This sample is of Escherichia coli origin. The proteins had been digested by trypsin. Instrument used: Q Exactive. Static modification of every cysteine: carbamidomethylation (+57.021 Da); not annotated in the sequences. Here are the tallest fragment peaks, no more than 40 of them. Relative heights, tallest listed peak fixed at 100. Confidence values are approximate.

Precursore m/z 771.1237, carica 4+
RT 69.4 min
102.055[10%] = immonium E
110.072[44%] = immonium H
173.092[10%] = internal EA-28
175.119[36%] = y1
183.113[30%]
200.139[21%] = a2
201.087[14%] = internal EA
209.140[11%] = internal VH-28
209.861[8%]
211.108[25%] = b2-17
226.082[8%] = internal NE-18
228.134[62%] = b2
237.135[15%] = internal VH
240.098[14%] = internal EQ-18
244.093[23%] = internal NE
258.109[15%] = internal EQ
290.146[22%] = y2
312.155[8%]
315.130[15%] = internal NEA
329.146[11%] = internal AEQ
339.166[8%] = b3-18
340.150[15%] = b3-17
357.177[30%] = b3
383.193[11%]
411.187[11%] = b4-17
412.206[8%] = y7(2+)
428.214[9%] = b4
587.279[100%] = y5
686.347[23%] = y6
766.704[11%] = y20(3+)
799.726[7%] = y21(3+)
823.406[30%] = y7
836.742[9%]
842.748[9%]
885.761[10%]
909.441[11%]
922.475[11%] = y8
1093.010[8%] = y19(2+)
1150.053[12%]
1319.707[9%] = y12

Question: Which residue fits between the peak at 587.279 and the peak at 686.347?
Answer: The two peaks differ by 99.068; this matches valine (V), residue mass 99.068.

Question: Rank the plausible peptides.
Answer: LNEAEQVLDM(ox)FGDHFGLNIVHVPAEDR 99%

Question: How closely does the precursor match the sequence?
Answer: Calculated m/z 771.1238 implies an error of -0.2 ppm.

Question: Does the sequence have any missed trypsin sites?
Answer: No missed cleavages.

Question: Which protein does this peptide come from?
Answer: GMP synthase [glutamine-hydrolyzing] (guaA, P64295), residues 267 to 293.